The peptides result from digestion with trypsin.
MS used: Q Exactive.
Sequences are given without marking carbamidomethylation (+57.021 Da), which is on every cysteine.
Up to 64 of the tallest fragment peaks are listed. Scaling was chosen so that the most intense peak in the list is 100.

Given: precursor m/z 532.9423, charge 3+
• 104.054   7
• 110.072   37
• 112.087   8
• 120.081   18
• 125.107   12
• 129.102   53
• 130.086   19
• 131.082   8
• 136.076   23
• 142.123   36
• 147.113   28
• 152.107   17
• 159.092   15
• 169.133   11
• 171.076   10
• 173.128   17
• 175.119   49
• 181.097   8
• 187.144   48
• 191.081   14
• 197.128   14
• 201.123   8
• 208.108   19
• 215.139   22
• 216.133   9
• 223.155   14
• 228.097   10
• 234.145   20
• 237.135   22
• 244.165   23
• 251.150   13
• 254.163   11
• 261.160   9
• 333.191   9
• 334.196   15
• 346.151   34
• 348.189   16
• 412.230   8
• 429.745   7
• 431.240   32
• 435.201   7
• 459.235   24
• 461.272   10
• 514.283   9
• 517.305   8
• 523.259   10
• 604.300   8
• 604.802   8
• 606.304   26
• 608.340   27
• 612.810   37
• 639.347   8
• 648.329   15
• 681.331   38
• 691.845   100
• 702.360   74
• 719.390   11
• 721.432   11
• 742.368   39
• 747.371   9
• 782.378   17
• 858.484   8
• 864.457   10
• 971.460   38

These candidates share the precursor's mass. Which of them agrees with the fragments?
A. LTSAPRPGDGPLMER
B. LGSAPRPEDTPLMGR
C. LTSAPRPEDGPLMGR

A
For the b and y ions, the match counts are 9 for A, 2 for B and 7 for C.

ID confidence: almost certain
Peak identities: 691.85: y13(2+), 702.36: y6, 175.12: y1, 187.14: a2, 742.37: y14(2+), 971.46: y9, 612.81: y11(2+), 215.14: b2, 648.33: y12(2+), 197.13: b2-18, 523.26: int. PRPGD, 604.80: y11-17(2+) M+1, 112.09: immonium R-17, 604.30: y11-17(2+), 412.23: int. SAPR, 104.05: immonium M, 435.20: y3